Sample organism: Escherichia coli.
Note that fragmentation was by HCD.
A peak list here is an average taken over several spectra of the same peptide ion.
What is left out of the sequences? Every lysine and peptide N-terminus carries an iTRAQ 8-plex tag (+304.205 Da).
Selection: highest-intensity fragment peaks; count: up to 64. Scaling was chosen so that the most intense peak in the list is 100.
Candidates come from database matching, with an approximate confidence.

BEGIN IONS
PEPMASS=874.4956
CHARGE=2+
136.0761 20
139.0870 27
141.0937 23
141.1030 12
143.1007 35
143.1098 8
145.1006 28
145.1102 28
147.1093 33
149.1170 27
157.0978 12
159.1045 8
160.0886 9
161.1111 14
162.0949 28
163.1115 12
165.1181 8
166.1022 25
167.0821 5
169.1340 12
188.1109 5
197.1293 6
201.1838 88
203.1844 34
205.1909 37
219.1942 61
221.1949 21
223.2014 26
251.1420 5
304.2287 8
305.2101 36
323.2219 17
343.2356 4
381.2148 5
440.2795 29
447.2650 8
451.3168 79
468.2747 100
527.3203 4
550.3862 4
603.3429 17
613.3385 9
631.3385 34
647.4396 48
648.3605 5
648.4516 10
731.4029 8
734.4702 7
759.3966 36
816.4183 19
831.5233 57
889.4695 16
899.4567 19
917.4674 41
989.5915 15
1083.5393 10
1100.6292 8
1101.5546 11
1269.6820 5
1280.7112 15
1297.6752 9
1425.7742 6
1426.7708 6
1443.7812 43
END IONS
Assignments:
451.3168: y1
550.3862: y2
647.4396: y3
734.4702: y4
831.5233: y5
989.5915: y7
1280.7112: y9
468.2747: b1
631.3385: b2
759.3966: b3
816.4183: b4
917.4674: b5
1101.5546: b7
1297.6752: b9
1100.6292: y8-NH3
899.4567: b5-H2O
1083.5393: b7-H2O
440.2795: a1
603.3429: a2
731.4029: a3
889.4695: a5
1269.6820: a9
169.1340: int PV-CO
197.1293: int PV
381.2148: int PSPV
136.0761: imm. Y
305.2101: intact tag
648.4516: y3 iso1
Candidate sequences:
1. YYQGTPSPVK | almost certain
Mods: only the fixed ones
Calculated monoisotopic mass: 1746.9766 Da
Intensity explained: 48%
Bonds covered: 9 of 9
Residues whose order the peaks leave open: none